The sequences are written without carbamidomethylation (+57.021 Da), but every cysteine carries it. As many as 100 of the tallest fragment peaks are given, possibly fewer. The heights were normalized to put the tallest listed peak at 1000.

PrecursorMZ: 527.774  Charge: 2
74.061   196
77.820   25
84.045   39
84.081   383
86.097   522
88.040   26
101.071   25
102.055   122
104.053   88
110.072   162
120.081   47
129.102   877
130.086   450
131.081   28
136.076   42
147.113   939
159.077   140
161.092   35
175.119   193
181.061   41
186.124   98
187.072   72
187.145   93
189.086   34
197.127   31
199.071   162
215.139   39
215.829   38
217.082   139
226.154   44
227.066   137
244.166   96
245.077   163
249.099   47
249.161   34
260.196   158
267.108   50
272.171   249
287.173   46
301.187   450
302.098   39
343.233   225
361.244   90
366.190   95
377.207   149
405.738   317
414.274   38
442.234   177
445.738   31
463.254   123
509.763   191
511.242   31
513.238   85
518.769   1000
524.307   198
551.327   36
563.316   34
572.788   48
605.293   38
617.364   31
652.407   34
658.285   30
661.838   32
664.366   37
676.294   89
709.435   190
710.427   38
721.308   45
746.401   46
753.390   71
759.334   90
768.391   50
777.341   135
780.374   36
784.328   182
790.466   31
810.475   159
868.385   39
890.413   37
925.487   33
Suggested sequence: EDTGKYTIK
Estimated probability: 0.99
Next best: none in contention
Mods: none
Formula: C46H75N11O17
Calculated monoisotopic mass: 1053.5342 Da
Intensity explained: 67%
Bonds covered: 8 of 8
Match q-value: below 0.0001
Measured neutral mass: 1053.533 Da
Stretches of unproven order: none
Labelled peaks:
m/z 74.06: Imm-T
m/z 84.05: Imm-E-H2O
m/z 84.08: Imm-K-NH3
m/z 86.10: Imm-L/I
m/z 88.04: Imm-D
m/z 102.06: a1+
m/z 129.10: y1-H2O+
m/z 130.09: y1-NH3+
m/z 131.08: int TG-CO
m/z 136.08: Imm-Y
m/z 147.11: y1+
m/z 159.08: int TG
m/z 186.12: int GK
m/z 187.15: int TI-CO
m/z 197.13: int TI-H2O
m/z 215.14: int TI
m/z 217.08: a2+
m/z 227.07: b2-H2O+
m/z 245.08: b2+
m/z 260.20: y2+
m/z 287.17: int TGK
m/z 343.23: y3-H2O+
m/z 361.24: y3+
m/z 405.74: y7++
m/z 463.25: y8++
m/z 513.24: b5-H2O+
m/z 518.77: precursor-H2O++
m/z 524.31: y4+
m/z 652.41: y5+
m/z 676.29: b6-H2O+
m/z 709.44: y6+
m/z 777.34: b7-H2O+
m/z 810.48: y7+
m/z 890.41: b8-H2O+
m/z 925.49: y8+

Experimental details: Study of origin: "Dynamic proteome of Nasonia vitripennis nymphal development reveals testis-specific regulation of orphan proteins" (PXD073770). The sample derives from Nasonia vitripennis. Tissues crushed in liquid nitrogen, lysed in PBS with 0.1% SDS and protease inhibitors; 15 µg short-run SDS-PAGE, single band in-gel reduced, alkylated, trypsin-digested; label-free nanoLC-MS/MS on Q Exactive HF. The proteins were cleaved with trypsin. Instrument | Q Exactive HF.